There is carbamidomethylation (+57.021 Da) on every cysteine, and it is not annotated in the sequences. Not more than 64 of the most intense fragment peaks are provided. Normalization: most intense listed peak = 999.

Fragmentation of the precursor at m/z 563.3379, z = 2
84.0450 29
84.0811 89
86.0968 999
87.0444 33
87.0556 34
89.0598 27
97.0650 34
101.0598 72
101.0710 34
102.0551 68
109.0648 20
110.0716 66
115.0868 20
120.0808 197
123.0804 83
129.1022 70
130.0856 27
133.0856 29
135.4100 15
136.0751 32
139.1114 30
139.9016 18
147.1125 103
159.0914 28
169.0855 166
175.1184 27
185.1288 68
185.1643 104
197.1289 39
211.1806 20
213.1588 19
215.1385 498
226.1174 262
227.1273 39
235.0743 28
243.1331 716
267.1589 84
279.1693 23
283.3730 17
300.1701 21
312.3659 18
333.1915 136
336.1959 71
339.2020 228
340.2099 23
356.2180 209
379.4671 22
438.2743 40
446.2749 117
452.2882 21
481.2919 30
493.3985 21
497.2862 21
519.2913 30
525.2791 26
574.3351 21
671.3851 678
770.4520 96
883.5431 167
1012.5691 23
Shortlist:
#1 LELVPQIWK, confident
Calculated monoisotopic mass: 1124.6594 Da
Precursor error: +1.7 ppm
Share of listed intensity explained: 78%
Cleavages seen: 8 of 8
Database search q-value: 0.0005
Protein match: Small ribosomal subunit protein mS39 (Ptcd3, Q14C51)
Stretches of unproven order: none
Peaks accounted for:
m/z 84.0450: imm(E-H2O)
m/z 84.0811: imm(K-NH3)
m/z 86.0968: imm(L/I)
m/z 101.0710: imm(Q)
m/z 102.0551: imm(E)
m/z 129.1022: y1-H2O
m/z 130.0856: y1-NH3
m/z 147.1125: y1
m/z 159.0914: imm(W)
m/z 185.1643: LV-CO internal
m/z 197.1289: VP internal
m/z 213.1588: LV internal
m/z 215.1385: a2
m/z 226.1174: PQ internal
m/z 243.1331: b2
m/z 300.1701: IW internal
m/z 333.1915: y2
m/z 336.1959: y5++
m/z 339.2020: PQI internal
m/z 356.2180: b3
m/z 446.2749: y3
m/z 525.2791: PQIW internal
m/z 574.3351: y4
m/z 671.3851: y5
m/z 770.4520: y6
m/z 883.5431: y7
m/z 1012.5691: y8

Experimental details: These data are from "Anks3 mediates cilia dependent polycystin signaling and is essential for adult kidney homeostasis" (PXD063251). Sample species: Mus musculus. Conditions of this sample: strain: Pkd1 flox/flox; Pax8rtTA; TetOCre; material: primary kidney cell culture; extract: anti-Anks3 immunoprecipitate, 75 kDa gel band. The sample was digested using trypsin. The mass spectrometer was Q Exactive Plus.